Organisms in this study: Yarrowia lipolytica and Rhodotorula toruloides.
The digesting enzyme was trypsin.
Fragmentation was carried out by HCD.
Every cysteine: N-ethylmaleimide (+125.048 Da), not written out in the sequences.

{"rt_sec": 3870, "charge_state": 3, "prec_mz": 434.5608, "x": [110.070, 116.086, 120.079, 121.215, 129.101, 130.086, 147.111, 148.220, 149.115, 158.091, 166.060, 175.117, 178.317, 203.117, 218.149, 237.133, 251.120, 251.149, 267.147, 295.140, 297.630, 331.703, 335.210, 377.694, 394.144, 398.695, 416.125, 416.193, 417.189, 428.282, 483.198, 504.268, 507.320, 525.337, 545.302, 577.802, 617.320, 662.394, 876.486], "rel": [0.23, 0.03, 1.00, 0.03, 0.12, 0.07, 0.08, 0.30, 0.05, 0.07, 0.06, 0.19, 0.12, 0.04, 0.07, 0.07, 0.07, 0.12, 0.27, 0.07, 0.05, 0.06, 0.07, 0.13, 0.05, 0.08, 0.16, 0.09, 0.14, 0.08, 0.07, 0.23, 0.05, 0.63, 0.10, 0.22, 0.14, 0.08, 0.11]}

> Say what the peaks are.
| m/z | ion |
|---|---|
| 147.111 | y1 +K |
| 218.149 | y2 +A |
| 428.282 | y4 +PL |
| 525.337 | y5 +P |
| 662.394 | y6 +H |
| 331.703 | y6^2 |
| 876.486 | y8 +DV |
| 504.268 | y9^2 +M |
| 577.802 | y10^2 +F |
| 295.140 | b2 +FF |
| 129.101 | y1-18 |
| 130.086 | y1-17 |
| 267.147 | a2 |
| 237.133 | internal VH |
| 394.144 | internal FMD |
| 483.198 | internal MDVH |
| 110.070 | immonium H |
| 120.079 | immonium F |

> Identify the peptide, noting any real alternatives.
- FFMDVHPPLAK	confident, 99%

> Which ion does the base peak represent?
You are looking at immonium F at m/z 120.079, which corresponds to the immonium ion of phenylalanine.

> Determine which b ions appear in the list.
b2.

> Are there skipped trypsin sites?
None present.